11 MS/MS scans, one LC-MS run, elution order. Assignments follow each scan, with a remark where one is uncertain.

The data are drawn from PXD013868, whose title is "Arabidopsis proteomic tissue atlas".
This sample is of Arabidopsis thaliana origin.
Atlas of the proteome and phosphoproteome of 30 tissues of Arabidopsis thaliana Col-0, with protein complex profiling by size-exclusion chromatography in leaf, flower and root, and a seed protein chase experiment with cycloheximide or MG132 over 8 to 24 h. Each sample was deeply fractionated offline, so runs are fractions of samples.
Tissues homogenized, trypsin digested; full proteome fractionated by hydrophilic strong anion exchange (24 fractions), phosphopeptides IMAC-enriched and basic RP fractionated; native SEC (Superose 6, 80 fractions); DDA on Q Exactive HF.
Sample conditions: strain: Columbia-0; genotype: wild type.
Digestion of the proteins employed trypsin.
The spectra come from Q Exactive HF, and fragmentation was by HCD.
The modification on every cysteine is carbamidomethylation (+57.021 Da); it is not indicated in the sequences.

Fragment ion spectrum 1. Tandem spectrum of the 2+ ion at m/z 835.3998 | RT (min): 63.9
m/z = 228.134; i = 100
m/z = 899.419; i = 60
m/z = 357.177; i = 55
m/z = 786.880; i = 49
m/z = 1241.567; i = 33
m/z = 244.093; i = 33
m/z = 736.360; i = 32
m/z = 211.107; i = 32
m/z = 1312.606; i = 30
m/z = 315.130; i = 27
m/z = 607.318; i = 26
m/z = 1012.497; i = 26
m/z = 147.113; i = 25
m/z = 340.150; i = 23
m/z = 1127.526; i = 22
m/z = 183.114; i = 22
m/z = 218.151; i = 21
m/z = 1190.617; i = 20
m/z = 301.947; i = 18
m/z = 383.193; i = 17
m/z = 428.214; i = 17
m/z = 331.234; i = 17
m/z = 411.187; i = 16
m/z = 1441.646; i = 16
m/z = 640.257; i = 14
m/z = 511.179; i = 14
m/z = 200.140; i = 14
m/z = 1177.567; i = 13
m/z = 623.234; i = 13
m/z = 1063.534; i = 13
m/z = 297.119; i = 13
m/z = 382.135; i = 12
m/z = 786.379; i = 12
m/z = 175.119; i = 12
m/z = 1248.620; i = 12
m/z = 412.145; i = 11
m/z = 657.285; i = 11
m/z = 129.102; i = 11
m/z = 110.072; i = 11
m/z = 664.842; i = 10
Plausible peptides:
* LNEANDLYEEM[+15.9949]LAK via the M+1 peak, 99%
Neutral mass: 1668.785 Da (M+1 peak)
Order not shown by the fragments: L1-N2, E10-M11
Assignments:
mz,ion
228.134,b2
899.419,y7
357.177,b3
1241.567,y10
244.093,int NE
736.360,y6
211.107,b2-NH3
1312.606,y11
315.130,int NEA
607.318,y5
1012.497,y8
147.113,y1
340.150,b3-NH3
1127.526,y9
218.151,y2
428.214,b4
331.234,y3
411.187,b4-NH3
1441.646,y12
640.257,b6-NH3
200.140,a2
1177.567,y10-CH4SO
1063.534,y9-CH4SO
297.119,int NEA-H2O
1248.620,y11-CH4SO
657.285,b6
129.102,y1-H2O

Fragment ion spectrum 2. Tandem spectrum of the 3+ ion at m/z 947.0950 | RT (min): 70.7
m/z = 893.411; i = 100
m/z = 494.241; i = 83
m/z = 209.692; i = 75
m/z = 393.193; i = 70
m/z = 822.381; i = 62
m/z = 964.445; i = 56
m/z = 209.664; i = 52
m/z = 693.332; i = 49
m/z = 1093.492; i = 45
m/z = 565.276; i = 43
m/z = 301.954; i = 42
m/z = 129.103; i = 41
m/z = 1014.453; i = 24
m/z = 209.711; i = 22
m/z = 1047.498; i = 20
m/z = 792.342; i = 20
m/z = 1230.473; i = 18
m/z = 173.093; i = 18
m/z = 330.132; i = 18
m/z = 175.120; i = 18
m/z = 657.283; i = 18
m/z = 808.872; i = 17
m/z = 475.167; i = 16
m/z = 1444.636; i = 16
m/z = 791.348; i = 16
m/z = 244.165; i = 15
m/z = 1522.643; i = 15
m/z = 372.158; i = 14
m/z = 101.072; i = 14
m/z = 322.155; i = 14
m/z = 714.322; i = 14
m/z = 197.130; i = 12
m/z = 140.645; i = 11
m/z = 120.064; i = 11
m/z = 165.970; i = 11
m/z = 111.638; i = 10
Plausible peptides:
* KQGGDGNEEVSETITAEEAAEQATAM[+15.9949]R via the M+1 peak, 99%
Neutral mass: 2838.263 Da (M+1 peak)
Order not shown by the fragments: K1-N7, E8-V10, S11-I14, T15-A16
Assignments:
mz,ion
893.411,y8
494.241,y4
393.193,y3
822.381,y7
964.445,y9
693.332,y6
1093.492,y10
565.276,y5
1014.453,b10
173.093,int TA
330.132,int AEE
175.120,y1
657.283,b7
808.872,b16²⁺
1444.636,b14
101.072,imm(Q)
322.155,y2
714.322,b14-NH3²⁺

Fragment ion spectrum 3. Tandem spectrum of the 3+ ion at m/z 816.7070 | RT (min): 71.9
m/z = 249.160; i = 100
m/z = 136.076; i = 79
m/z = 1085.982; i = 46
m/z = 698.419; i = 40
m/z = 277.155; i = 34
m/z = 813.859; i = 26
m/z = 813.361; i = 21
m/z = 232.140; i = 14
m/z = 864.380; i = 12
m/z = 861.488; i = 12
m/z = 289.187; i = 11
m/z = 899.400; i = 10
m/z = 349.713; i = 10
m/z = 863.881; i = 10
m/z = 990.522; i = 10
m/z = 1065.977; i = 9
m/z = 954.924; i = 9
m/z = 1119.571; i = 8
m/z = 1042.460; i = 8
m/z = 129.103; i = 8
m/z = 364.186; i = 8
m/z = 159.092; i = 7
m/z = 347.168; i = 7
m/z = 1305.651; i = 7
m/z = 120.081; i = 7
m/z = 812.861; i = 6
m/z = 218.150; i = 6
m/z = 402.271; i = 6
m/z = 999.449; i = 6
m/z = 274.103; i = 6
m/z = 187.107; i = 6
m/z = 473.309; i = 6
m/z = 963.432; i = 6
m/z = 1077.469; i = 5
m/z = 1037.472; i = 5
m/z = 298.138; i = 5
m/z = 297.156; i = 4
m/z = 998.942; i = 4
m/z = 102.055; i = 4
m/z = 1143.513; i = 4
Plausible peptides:
* YLSSCENCKWEEYPQALAAK via the M+1 peak, 99%
Neutral mass: 2447.099 Da (M+1 peak)
Order not shown by the fragments: Y1-L2, C5-K9, P14-Q15, A19-K20
Assignments:
mz,ion
249.160,a2
136.076,imm(Y)
1085.982,y18²⁺
698.419,y7
277.155,b2
861.488,y8
289.187,y3
349.713,y7²⁺
990.522,y9
1119.571,y10
1042.460,y17²⁺
129.103,y1-H2O
364.186,b3
159.092,imm(W)
1305.651,y11
218.150,y2
402.271,y4
999.449,y16²⁺+i
473.309,y5
1077.469,y18-NH3²⁺
297.156,int PQA
998.942,y16²⁺
102.055,imm(E)

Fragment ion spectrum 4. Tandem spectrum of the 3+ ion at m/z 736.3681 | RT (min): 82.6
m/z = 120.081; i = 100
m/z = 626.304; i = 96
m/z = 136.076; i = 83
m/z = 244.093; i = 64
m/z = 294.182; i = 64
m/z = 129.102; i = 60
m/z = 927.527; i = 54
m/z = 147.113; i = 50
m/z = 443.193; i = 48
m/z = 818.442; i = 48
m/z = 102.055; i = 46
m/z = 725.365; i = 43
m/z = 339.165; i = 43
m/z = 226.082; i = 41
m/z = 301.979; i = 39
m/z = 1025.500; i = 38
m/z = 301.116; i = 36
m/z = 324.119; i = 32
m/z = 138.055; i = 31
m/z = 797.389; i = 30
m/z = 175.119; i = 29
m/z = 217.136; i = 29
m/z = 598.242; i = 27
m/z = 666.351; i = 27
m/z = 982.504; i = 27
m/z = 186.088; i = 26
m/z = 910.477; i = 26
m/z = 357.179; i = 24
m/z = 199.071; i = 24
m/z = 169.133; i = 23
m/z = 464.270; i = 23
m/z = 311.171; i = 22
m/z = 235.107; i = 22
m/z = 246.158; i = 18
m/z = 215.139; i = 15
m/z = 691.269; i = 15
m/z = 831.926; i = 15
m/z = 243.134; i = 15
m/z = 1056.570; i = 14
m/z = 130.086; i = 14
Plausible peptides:
* ENLFEEM[+15.9949]LQEPDEIAVKR via the M+1 peak, 80%
Neutral mass: 2206.082 Da (M+1 peak)
Assignments:
mz,ion
120.081,imm(F)
244.093,b2
927.527,y8
102.055,a1
339.165,b3-H2O
226.082,b2-H2O
175.119,y1
357.179,b3
464.270,y8²⁺
1056.570,y9

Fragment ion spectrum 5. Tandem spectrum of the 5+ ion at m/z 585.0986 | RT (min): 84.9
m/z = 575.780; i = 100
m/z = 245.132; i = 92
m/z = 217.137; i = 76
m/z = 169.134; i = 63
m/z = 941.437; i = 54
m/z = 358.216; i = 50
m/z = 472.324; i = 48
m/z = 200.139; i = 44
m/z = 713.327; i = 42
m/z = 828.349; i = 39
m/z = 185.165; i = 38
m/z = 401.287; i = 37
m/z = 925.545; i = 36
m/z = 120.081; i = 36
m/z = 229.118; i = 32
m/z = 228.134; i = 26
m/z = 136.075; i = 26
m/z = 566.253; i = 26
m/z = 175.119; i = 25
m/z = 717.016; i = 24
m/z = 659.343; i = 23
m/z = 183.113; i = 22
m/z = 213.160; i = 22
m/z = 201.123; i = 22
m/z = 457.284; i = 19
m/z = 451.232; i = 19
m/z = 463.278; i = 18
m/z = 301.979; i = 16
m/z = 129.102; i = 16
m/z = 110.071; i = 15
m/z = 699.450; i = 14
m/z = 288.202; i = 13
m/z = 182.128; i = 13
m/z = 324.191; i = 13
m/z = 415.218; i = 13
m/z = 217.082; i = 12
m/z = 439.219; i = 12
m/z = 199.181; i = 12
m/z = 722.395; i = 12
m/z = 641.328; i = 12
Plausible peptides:
* LMIVSDLDETM[+15.9949]VDHHKDPENLALLR via the M+1 peak, 90%
Neutral mass: 2920.457 Da (M+1 peak)
Order not shown by the fragments: L1-M2, S5-D6, D8-D17, P18-E19, N20-L21
Assignments:
mz,ion
245.132,b2
217.137,a2
358.216,b3
472.324,y4
200.139,int NL-CO
185.165,int IV-CO
401.287,y3
925.545,y8
229.118,int DL
228.134,int NL
175.119,y1
717.016,y18³⁺
659.343,b6
213.160,int IV
201.123,int DL-CO
457.284,b4
463.278,y8²⁺
110.071,imm(H)
699.450,y6
288.202,y2
415.218,int IVSD
641.328,b6-H2O

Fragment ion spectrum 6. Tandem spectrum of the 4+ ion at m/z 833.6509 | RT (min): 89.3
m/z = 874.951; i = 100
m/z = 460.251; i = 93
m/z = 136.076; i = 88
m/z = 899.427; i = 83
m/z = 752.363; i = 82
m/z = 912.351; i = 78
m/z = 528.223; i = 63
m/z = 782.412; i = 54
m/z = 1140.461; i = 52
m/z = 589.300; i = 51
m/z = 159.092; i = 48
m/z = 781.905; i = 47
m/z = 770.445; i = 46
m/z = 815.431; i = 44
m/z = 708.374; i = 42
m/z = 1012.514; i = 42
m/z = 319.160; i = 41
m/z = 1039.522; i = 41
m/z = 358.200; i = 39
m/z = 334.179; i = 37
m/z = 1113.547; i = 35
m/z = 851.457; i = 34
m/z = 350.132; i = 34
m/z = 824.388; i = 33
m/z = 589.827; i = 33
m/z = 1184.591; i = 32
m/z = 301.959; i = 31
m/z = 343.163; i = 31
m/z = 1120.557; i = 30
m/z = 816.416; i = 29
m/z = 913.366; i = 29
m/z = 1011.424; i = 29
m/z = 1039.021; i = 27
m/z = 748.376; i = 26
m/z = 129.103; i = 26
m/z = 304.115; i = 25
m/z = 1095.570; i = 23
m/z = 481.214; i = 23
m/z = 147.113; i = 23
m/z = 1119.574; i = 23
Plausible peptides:
* CPVGNPDGDVELNDVWFAYPSRPSHM[+15.9949]ILK via the M+2 peak, 85%
Neutral mass: 3330.574 Da (M+2 peak)
Order not shown by the fragments: C1-N5, P6-D9, N13-V15, A18-L28
Assignments:
mz,ion
874.951,y14²⁺
136.076,imm(Y)
912.351,b9
528.223,b5
782.412,y13²⁺+i
1140.461,b11
159.092,imm(W)
781.905,y13²⁺
708.374,y12²⁺
1039.522,y17²⁺+i
343.163,int LND
1011.424,b10
1039.021,y17²⁺
129.103,y1-H2O
1095.570,y18²⁺
147.113,y1

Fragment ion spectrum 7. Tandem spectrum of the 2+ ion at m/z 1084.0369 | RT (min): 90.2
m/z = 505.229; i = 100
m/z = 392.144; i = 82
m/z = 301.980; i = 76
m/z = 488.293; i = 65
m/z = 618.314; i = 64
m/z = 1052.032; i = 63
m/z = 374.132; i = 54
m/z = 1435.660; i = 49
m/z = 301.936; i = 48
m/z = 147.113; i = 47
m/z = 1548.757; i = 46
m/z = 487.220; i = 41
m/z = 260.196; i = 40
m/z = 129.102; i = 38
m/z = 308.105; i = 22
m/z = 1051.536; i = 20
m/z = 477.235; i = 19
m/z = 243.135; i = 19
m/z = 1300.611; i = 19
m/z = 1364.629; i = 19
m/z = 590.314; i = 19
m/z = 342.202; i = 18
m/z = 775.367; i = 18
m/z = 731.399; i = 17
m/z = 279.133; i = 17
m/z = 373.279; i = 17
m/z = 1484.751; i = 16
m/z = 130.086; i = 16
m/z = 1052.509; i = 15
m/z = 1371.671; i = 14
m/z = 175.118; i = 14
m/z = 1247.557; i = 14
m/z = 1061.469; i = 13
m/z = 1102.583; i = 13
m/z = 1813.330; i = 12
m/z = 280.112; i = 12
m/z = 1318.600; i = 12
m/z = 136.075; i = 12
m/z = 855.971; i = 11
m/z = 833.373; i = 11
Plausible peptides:
* EFDLILAM[+15.9949]DDQNKEDILK via the M+1 peak, 99%
Neutral mass: 2166.059 Da (M+1 peak)
Order not shown by the fragments: E1-D3, M8-D9, D10-K13, E14-D15
Assignments:
mz,ion
505.229,b4
392.144,b3
618.314,b5
1052.032,precursor-CH4SO²⁺+i
374.132,b3-H2O
1435.660,y12
147.113,y1
1548.757,y13
487.220,b4-H2O
260.196,y2
129.102,y1-H2O
1051.536,precursor-CH4SO²⁺
477.235,a4
1364.629,y11
590.314,a5
342.202,int DLI
775.367,b13²⁺
731.399,b6
373.279,y3
1484.751,y13-CH4SO
130.086,y1-NH3
1371.671,y12-CH4SO
1102.583,y9

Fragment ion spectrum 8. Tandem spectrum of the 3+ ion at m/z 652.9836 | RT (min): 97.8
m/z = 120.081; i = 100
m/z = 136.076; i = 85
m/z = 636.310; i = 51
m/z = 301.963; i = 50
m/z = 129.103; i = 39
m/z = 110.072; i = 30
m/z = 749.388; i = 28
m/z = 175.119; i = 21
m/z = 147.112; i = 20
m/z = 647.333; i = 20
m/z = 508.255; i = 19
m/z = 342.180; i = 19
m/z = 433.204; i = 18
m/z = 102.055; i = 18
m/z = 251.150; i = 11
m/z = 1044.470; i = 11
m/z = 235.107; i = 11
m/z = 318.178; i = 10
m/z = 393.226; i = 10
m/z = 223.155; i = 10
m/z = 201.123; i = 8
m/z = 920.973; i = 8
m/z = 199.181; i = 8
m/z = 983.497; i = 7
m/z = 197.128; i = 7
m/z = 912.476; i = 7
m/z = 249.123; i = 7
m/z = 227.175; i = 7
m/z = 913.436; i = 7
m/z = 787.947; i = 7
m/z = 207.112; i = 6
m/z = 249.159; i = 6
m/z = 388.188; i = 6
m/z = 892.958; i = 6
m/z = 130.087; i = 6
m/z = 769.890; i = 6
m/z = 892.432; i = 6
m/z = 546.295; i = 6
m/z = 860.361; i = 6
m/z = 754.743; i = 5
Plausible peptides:
* YPSHM[+15.9949]EVLAYLQDFAR via the M+1 peak, 98%
Neutral mass: 1955.929 Da (M+1 peak)
Order not shown by the fragments: Y1-V7, F14-A15
Assignments:
mz,ion
120.081,imm(F)
136.076,imm(Y)
636.310,y5
110.072,imm(H)
749.388,y6
175.119,y1
508.255,y4
102.055,imm(E)
1044.470,b9
235.107,int AY
393.226,y3
983.497,y8
207.112,int AY-CO
860.361,b7

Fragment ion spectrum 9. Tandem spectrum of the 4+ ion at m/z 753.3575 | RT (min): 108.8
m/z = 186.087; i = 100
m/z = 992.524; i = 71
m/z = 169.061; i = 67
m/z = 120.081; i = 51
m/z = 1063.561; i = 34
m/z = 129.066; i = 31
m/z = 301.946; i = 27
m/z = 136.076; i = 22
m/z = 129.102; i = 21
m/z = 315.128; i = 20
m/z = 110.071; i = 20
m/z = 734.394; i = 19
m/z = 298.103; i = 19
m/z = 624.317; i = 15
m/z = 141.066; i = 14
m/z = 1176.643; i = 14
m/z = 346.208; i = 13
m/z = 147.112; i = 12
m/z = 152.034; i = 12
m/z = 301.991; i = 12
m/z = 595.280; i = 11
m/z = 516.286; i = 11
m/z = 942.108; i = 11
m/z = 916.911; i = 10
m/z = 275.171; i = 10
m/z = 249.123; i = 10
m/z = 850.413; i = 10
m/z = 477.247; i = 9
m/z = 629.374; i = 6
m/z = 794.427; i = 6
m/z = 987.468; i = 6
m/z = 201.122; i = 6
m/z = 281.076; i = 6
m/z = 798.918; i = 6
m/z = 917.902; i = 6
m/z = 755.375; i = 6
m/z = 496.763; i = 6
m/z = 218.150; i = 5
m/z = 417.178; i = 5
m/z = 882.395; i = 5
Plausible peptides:
* GQEFSDIMKDFDEPGHLAPTGLFMAGAK via the M+1 peak, 99%
Neutral mass: 3009.401 Da (M+1 peak)
Order not shown by the fragments: G1-Q2, F4-K9, D10-D12, P14-H16, P19-T20, G21-L22
Assignments:
mz,ion
186.087,b2
992.524,y10
169.061,b2-NH3
120.081,imm(F)
1063.561,y11
129.066,int AG
129.102,y1-H2O
315.128,b3
110.071,imm(H)
734.394,y15²⁺
298.103,b3-NH3
624.317,y6
1176.643,y12
346.208,y4
147.112,y1
942.108,y26³⁺
275.171,y3
477.247,y5
794.427,y8
987.468,y19²⁺
201.122,y2-NH3
798.918,y16²⁺
496.763,y10²⁺
218.150,y2

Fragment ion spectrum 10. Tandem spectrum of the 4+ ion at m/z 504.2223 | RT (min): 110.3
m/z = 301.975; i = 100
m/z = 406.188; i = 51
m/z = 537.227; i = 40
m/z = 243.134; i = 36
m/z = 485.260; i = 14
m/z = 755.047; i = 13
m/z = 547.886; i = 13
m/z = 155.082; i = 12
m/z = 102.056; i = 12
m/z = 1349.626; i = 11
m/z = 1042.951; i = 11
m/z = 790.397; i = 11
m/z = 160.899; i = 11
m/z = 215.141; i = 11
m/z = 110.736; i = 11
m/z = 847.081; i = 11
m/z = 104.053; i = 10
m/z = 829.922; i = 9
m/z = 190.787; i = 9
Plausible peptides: unassigned
Neutral mass: 2012.860 Da

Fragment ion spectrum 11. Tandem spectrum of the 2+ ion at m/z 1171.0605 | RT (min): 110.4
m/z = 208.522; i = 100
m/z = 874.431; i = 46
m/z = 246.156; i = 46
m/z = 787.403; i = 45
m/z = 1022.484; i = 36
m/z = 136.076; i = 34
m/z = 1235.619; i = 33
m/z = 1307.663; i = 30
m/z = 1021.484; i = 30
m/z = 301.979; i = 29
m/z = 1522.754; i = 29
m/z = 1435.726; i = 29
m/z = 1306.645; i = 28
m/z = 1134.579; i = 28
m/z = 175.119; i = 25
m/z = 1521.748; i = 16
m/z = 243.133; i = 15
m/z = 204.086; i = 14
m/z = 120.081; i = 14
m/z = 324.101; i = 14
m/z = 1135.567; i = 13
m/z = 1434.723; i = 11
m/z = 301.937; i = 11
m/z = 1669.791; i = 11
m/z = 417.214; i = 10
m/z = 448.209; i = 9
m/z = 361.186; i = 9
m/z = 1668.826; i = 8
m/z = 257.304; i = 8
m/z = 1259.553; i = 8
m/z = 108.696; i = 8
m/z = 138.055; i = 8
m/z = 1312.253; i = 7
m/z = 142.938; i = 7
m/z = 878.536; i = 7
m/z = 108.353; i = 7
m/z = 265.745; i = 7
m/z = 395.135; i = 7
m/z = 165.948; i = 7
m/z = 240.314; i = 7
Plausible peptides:
* LAYCYFSGAATLFSPELSDAR via the M+2 peak, 99%
Neutral mass: 2340.106 Da (M+2 peak)
Order not shown by the fragments: L1-Y5, G8-A9, P15-L17
Assignments:
mz,ion
874.431,y8
246.156,y2
787.403,y7
1022.484,y9+i
136.076,imm(Y)
1235.619,y11
1021.484,y9
1522.754,y15+i
1435.726,y14+i
1306.645,y12
1134.579,y10
175.119,y1
1521.748,y15
243.133,int EL
120.081,imm(F)
324.101,int YC
1434.723,y14
448.209,y4
361.186,y3
1668.826,y16
395.135,int AYC